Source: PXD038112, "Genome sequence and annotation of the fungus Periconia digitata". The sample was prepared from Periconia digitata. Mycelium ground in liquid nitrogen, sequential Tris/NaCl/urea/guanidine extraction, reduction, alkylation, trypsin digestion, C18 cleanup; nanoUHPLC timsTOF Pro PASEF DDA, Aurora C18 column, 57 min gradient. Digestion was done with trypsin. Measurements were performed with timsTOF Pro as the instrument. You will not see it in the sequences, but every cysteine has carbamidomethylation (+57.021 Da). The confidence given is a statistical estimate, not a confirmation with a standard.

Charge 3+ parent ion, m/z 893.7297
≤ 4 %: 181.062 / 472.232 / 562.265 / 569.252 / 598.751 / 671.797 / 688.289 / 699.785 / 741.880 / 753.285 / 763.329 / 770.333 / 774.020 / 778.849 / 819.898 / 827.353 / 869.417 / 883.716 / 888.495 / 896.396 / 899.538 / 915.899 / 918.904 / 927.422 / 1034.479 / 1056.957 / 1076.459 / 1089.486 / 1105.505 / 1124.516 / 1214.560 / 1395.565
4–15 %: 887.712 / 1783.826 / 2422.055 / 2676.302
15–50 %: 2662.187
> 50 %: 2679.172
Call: QESSANNLTMHGASQPTVEEEYTR (fairly confident)
Elemental formula: C109H171N33O44S
Share of listed intensity explained: 59%
Backbone bonds with an ion: 6 of 23
Source protein: GAT domain-containing protein (PDIGIT_LOCUS9675, A0A9W4UKY4)
Location: 443-466
Peak labels: 2679.172 prec; 2422.055 y22; 562.265 y9++; 827.353 b16++; 1124.516 y20++; 778.849 b15++; 927.422 b18++; 770.333 b15-NH3++; 1076.459 b10; 918.904 b18-NH3++; 1105.505 y9-H2O; 598.751 b11-NH3++